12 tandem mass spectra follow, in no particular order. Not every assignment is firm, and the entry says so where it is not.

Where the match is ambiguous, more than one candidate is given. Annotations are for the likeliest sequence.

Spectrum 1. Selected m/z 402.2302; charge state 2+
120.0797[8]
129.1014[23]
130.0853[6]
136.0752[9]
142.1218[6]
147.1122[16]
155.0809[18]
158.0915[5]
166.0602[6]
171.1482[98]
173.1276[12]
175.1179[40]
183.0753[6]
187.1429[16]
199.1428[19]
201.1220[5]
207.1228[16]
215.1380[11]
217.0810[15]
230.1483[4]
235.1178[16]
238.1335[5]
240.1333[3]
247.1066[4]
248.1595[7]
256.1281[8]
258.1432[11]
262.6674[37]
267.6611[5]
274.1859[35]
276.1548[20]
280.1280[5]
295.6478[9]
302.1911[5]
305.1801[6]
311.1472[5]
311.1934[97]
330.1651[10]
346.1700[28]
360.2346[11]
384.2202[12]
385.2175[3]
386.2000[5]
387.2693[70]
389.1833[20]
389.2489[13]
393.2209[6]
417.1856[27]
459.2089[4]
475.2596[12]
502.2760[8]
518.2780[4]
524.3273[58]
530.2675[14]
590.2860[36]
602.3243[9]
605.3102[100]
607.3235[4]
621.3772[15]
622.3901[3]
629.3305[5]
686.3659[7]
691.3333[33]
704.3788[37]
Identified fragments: a2 at 155.0809, y1-NH3 at 158.0915, y1 at 175.1179, b2 at 183.0753, y4²⁺ at 262.6674, y2 at 274.1859, b3 at 280.1280, y5²⁺ at 311.1934, y3 at 387.2693, precursor-H2O²⁺ at 393.2209, b4 at 417.1856, a5 at 502.2760, y4 at 524.3273, b5 at 530.2675, y5 at 621.3772, b6 at 629.3305
Best hit: [Glu->pyro-Glu]-EAPHLVR
Conf.: toss-up

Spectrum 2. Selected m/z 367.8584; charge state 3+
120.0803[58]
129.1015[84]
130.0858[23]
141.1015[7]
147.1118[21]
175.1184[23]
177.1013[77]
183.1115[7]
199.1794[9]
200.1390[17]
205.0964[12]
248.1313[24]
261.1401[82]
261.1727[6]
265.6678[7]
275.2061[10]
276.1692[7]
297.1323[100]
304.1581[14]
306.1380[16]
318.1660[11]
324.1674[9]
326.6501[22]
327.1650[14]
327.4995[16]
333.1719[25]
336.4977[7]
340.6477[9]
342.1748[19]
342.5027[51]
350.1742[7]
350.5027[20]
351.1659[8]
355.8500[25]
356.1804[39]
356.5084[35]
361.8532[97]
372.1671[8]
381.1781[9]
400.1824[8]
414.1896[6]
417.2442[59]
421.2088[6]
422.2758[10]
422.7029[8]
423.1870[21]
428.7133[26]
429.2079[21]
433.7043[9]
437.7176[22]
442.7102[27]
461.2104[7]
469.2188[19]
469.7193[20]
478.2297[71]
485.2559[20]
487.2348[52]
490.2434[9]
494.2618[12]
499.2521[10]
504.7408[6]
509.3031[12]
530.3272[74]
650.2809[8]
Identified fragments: immonium F at 120.0803, y1-H2O at 129.1015, y1-NH3 at 130.0858, y1 at 147.1118, a2 at 200.1390, y2 at 275.2061, precursor-H2O³⁺ at 361.8532, y6-H2O²⁺ at 372.1671, y6²⁺ at 381.1781, y3 at 422.2758, y7-H2O²⁺ at 428.7133, y7-NH3²⁺ at 429.2079, y7²⁺ at 437.7176, b8-H2O²⁺ at 469.2188, b8-NH3²⁺ at 469.7193, b8²⁺ at 478.2297, y8-H2O²⁺ at 485.2559, y8²⁺ at 494.2618, y4 at 509.3031
Best hit: NLLVDSFKK plus a calcium ion in place of two protons (+37.947 Da), site not determined
Conf.: very likely

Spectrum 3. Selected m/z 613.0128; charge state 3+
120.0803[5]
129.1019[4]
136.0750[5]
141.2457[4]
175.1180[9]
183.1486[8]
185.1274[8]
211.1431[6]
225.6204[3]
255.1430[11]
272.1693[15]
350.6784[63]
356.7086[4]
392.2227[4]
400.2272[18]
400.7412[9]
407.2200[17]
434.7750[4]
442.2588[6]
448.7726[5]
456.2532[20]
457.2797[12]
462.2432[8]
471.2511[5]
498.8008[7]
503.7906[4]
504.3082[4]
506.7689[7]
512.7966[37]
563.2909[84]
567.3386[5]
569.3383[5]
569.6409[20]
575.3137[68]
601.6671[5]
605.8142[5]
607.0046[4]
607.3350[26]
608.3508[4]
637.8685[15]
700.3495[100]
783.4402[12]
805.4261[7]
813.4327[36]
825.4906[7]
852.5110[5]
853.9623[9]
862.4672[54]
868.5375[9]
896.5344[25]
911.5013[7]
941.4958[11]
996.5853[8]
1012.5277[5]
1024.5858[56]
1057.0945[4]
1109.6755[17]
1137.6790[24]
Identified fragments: immonium F at 120.0803, immonium Y at 136.0750, y1 at 175.1180, a2 at 183.1486, b2 at 211.1431, y2-NH3 at 255.1430, y2 at 272.1693, y5²⁺ at 350.6784, y3 at 400.2272, y6²⁺ at 407.2200, b8²⁺ at 448.7726, y7²⁺ at 471.2511, b9-H2O²⁺ at 503.7906, y8²⁺ at 506.7689, b9²⁺ at 512.7966, y4 at 563.2909, b10²⁺ at 569.3383, y14³⁺ at 575.3137, y10²⁺ at 605.8142, precursor-H2O³⁺ at 607.0046, precursor-NH3³⁺ at 607.3350, b11²⁺ at 637.8685, y5 at 700.3495, b13²⁺ at 783.4402, y13-NH3²⁺ at 805.4261, y6 at 813.4327, b7 at 825.4906, y14-NH3²⁺ at 853.9623, y14²⁺ at 862.4672, a8 at 868.5375, b8 at 896.5344, y7 at 941.4958, y8 at 1012.5277, b9 at 1024.5858, a10 at 1109.6755, b10 at 1137.6790
Best hit: LPFRLPTAQIHYQPR
Conf.: near certain

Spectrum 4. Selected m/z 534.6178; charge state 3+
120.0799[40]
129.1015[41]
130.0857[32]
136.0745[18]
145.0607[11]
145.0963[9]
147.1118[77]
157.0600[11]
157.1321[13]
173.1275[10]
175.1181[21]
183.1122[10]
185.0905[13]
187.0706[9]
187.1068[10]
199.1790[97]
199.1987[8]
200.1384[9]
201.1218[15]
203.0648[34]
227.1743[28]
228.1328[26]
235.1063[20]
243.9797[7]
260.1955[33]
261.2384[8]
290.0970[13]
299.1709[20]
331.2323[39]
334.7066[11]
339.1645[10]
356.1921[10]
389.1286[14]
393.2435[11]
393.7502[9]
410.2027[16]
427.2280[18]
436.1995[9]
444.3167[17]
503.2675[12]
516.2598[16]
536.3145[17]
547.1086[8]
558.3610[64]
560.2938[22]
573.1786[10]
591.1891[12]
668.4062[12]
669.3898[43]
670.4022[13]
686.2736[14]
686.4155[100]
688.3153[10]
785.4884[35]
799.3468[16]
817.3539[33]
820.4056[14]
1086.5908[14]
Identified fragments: y1-H2O at 129.1015, y1-NH3 at 130.0857, y1 at 147.1118, int. LS-CO at 173.1275, int. LS-H2O at 183.1122, int. GE at 187.0706, a2 at 199.1790, int. VQ-CO at 200.1384, int. LS at 201.1218, int. SD at 203.0648, b2 at 227.1743, int. VQ at 228.1328, y2 at 260.1955, int. SDS at 290.0970, int. NLA at 299.1709, y3 at 331.2323, int. QNL at 356.1921, int. SN[Deamidated]GE at 389.1286, y7²⁺ at 393.2435, int. QNLA at 427.2280, y4 at 444.3167, b5 at 516.2598, y5 at 558.3610, y6-NH3 at 669.3898, y6 at 686.4155, b7 at 688.3153, y7 at 785.4884, b8-H2O at 799.3468, b8 at 817.3539
Best hit: LLSDSN[Deamidated]GEVQNLAIK
Conf.: very likely

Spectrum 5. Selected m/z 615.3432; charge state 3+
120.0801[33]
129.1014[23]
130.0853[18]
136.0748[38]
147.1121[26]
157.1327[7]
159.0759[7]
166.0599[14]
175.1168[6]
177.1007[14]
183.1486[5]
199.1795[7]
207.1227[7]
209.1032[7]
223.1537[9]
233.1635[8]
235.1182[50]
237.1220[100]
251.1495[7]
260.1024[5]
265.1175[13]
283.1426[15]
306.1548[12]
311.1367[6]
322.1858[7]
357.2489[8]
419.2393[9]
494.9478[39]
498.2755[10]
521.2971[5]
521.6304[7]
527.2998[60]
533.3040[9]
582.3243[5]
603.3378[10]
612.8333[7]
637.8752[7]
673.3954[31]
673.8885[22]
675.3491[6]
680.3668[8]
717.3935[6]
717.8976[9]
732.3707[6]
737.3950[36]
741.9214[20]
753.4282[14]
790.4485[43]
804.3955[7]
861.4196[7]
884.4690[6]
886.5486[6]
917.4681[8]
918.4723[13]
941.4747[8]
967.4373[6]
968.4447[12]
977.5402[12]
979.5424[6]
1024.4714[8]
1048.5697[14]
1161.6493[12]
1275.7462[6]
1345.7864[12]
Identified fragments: none made
Best hit: no confident match

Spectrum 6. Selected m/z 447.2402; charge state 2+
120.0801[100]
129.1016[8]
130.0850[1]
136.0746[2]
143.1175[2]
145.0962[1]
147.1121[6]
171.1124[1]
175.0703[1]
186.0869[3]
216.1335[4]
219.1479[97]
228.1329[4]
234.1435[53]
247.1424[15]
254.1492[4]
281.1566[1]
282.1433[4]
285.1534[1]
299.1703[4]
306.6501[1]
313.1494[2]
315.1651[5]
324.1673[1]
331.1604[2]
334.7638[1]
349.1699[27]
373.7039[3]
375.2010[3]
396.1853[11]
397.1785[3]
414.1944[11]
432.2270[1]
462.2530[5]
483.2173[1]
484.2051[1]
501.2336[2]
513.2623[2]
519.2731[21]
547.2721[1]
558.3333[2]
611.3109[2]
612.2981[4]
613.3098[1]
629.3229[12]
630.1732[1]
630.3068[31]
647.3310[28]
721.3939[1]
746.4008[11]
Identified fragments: immonium F at 120.0801, y1-H2O at 129.1016, y1-NH3 at 130.0850, int. GI-CO at 143.1175, y1 at 147.1121, int. GI at 171.1124, int. QG at 186.0869, y2-H2O at 216.1335, a2 at 219.1479, int. VQ at 228.1329, y2 at 234.1435, b2 at 247.1424, int. VQG at 285.1534, int. QGI at 299.1703, y6-H2O²⁺ at 315.1651, y6²⁺ at 324.1673, y3-H2O at 331.1604, y3 at 349.1699, y7²⁺ at 373.7039, b3 at 375.2010, int. QGIN[Deamidated] at 414.1944, y4 at 462.2530, y5 at 519.2731, y6-H2O at 629.3229, y6-NH3 at 630.3068, y6 at 647.3310, y7 at 746.4008
Best hit: FVQGIN[Deamidated]SK
Conf.: near certain

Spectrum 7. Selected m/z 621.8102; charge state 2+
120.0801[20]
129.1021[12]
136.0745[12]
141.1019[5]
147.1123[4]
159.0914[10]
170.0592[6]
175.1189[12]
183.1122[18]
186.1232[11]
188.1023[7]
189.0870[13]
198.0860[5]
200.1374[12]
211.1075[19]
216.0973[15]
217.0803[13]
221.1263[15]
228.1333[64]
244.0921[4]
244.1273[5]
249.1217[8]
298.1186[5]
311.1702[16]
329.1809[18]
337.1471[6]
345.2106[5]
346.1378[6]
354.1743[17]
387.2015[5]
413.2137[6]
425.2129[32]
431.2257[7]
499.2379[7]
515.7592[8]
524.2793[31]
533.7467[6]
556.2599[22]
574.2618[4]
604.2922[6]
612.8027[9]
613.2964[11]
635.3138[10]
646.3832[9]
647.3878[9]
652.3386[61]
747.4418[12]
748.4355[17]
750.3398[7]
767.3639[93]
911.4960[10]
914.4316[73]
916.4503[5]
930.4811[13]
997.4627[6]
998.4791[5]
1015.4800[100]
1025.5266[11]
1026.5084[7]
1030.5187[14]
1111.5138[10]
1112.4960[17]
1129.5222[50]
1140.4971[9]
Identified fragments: immonium Y at 136.0745, y1 at 175.1189, a2 at 189.0870, b2 at 217.0803, precursor-NH3²⁺ at 612.8027, y6 at 646.3832, y6+i at 647.3878, y7 at 747.4418, y9 at 1025.5266
Best hit: SEN[Deamidated]YTSIAVTR picked at isotope +1
Conf.: long shot

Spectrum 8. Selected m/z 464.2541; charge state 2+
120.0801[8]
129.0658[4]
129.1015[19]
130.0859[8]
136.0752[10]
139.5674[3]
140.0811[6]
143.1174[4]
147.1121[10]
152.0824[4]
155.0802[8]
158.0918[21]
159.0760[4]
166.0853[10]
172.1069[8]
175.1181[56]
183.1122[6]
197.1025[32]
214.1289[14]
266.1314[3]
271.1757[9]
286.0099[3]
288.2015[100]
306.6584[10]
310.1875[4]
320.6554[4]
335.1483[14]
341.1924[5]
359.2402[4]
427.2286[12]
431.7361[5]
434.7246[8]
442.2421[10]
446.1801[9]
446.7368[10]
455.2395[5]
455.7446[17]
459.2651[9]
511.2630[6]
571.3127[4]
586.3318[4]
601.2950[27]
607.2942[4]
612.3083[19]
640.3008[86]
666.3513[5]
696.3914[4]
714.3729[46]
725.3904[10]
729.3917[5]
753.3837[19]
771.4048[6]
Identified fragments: y1-NH3 at 158.0918, y1 at 175.1181, b2-NH3 at 197.1025, b2 at 214.1289, y2-NH3 at 271.1757, y2 at 288.2015, b3-NH3 at 310.1875, b6²⁺ at 320.6554, y7-NH3²⁺ at 427.2286, b4 at 442.2421, precursor-NH3²⁺ at 455.7446, b5 at 511.2630, y5 at 601.2950, a6 at 612.3083, b6 at 640.3008, y6 at 714.3729, a7 at 725.3904, b7 at 753.3837
Best hit: GRLDS[Dehydrated]ELR
Conf.: likely
Also possible: GRLDSE[Dehydrated]LR [long shot]
The peaks do not settle the modification site.

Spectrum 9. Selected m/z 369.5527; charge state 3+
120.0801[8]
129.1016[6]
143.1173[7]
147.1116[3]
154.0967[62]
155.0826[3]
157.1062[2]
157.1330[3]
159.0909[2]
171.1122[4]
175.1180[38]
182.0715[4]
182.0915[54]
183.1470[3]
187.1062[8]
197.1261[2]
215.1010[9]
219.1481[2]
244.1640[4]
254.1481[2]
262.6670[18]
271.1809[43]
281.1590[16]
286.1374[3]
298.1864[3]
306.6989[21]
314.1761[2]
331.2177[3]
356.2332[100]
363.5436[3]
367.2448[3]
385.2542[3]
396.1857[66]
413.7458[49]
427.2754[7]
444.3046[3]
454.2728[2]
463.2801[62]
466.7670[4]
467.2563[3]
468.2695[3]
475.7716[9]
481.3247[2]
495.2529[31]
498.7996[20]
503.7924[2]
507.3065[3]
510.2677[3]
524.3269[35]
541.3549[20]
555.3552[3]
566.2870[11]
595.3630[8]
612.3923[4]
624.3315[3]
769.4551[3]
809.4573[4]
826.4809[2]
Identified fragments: none made
Best hit: not identified

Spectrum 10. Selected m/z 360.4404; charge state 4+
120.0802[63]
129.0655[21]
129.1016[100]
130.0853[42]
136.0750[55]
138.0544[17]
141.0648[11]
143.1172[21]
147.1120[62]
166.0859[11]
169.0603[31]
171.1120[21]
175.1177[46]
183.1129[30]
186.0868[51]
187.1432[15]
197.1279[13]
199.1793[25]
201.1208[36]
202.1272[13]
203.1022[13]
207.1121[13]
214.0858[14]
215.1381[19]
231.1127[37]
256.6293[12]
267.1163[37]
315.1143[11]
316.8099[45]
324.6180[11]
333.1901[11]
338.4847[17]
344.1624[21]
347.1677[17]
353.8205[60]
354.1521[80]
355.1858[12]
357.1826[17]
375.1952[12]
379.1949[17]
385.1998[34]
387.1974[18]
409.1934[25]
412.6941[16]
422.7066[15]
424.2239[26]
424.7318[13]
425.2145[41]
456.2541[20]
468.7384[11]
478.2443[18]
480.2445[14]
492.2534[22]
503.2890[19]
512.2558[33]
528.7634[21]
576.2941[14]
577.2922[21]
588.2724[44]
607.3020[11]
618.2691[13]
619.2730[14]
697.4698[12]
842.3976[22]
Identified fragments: y1-H2O at 129.1016, y1-NH3 at 130.0853, y1 at 147.1120, b2-NH3 at 169.0603, b2 at 186.0868, y6²⁺ at 357.1826, y10³⁺ at 385.1998, y7-H2O²⁺ at 412.6941, y8²⁺ at 478.2443, y9²⁺ at 528.7634, y5 at 576.2941, y10²⁺ at 577.2922, y7 at 842.3976
Best hit: GQVPTLEHDEGKK picked at isotope +1
Conf.: near certain

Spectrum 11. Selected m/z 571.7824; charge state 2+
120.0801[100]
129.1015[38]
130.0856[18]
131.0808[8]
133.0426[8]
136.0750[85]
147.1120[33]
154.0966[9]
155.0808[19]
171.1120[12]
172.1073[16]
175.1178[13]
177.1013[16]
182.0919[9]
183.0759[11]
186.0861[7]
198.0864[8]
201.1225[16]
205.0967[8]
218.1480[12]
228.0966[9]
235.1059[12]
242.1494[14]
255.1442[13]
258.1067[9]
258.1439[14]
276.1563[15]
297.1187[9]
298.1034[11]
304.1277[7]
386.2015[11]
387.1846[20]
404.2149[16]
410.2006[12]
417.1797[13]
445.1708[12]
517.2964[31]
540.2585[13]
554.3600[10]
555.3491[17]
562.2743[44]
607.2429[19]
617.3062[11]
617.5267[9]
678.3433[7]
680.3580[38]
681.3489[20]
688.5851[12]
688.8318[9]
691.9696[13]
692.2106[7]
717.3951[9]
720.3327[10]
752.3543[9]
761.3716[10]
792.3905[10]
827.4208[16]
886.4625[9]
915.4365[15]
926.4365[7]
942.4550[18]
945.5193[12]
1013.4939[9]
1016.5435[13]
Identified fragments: immonium F at 120.0801, y1-H2O at 129.1015, y1-NH3 at 130.0856, immonium Y at 136.0750, y1 at 147.1120, a2 at 172.1073, b2-H2O at 182.0919, b2-NH3 at 183.0759, int. IQ at 242.1494, int. QE at 258.1067, y2-H2O at 258.1439, y2 at 276.1563, b3-H2O at 297.1187, b3-NH3 at 298.1034, y3-H2O at 386.2015, y3-NH3 at 387.1846, y3 at 404.2149, b4-NH3 at 445.1708, y4 at 517.2964, precursor-H2O²⁺ at 562.2743, b5-H2O at 607.2429, y5 at 680.3580, b6-H2O at 720.3327, y6 at 827.4208, y7 at 942.4550, y8 at 1013.4939
Best hit: QADFYIQEK picked at isotope +1
Conf.: near certain

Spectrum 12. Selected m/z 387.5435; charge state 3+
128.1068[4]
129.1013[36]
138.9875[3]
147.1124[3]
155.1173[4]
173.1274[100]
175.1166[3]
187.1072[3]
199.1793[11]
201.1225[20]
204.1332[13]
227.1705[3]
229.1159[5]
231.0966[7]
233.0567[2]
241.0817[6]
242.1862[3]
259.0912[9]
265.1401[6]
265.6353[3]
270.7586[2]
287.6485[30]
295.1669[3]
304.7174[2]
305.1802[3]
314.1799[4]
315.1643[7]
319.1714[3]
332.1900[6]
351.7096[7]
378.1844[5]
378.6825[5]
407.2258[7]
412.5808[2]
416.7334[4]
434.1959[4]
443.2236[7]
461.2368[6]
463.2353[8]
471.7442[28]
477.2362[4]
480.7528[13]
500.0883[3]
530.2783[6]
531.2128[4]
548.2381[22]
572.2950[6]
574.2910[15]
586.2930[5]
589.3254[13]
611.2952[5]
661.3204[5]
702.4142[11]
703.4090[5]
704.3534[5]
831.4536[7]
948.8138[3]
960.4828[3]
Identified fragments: a2 at 173.1274, y1-NH3 at 187.1072, b2 at 201.1225, y1 at 204.1332, int. VE at 229.1159, int. EE-CO at 231.0966, int. EE-H2O at 241.0817, int. LK at 242.1862, int. EE at 259.0912, y4²⁺ at 295.1669, y2-H2O at 314.1799, y2-NH3 at 315.1643, y2 at 332.1900, y5²⁺ at 351.7096, y6-H2O²⁺ at 407.2258, y3-H2O at 443.2236, y3 at 461.2368, y7-H2O²⁺ at 471.7442, y7²⁺ at 480.7528, y8²⁺ at 530.2783, b5 at 572.2950, y4 at 589.3254, y5 at 702.4142, y6 at 831.4536, y7 at 960.4828
Best hit: TVEELKEQK[Carbamidomethyl]
Conf.: toss-up

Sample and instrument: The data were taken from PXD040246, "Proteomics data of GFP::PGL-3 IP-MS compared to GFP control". The specimen is from Caenorhabditis elegans. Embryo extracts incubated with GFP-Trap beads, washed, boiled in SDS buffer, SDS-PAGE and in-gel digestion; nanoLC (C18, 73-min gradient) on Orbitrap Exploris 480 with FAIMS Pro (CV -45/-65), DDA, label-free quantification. Sample details: material: embryos; treatment: heat stress (26 °C); extract: GFP-Trap immunoprecipitation. Cleaved with trypsin. The measurements used Orbitrap Exploris 480 as the mass spectrometer and HCD for fragmentation.